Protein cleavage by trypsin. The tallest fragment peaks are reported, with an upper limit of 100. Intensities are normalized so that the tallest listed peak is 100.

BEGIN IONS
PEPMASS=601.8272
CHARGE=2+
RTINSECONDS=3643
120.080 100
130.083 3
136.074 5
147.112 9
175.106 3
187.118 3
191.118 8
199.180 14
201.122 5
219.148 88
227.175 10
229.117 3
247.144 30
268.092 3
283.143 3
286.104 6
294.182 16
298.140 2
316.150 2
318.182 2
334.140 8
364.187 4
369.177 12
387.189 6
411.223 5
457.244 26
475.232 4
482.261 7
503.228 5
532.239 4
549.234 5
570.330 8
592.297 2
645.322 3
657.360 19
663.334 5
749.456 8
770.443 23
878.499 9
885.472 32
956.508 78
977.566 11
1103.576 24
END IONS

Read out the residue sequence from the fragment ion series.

Neutral mass 1201.640 Da (precursor m/z 601.8272, 2+).

The y series is read from the C-terminus and starts from water plus a proton (19.018):
y1 147.112: +128.094 = K
y2 294.182: +147.070 = F
y3 457.244: +163.062 = Y
y4 570.330: +113.086 = L/I
y5 657.360: +87.030 = S
y6 770.443: +113.083 = L/I
y7 885.472: +115.029 = D
y8 956.508: +71.036 = A
y9 1103.576: +147.068 = F
Whole peptide (MH+) minus the last y ion: 99.07 = V

b ladder, starting at 1.007 for a proton, read from the N-terminus:
b2 247.144: +246.137 = a gap, perhaps F + V
b3 318.182: +71.038 = A

The matching peptide is VFADLSLYFK; 1201.638 Da is its calculated mass. The masses do not tell L from I, so that choice is not read from the ladders.

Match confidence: 0.99
Interpreted peaks: {"imm. F": 120.080, "imm. Y": 136.074, "y1+": 147.112, "LS internal": 201.122, "a2+": 219.148, "DL internal": 229.117, "b2+": 247.144, "y2+": 294.182, "DLS-H2O internal": 298.140, "DLS internal": 316.150, "b3+": 318.182, "FAD internal": 334.140, "SLY internal": 364.187, "ADLS internal": 387.189, "y3+": 457.244, "y4+": 570.330, "y5+": 657.360, "y6+": 770.443, "y7+": 885.472, "y8+": 956.508, "y9+": 1103.576}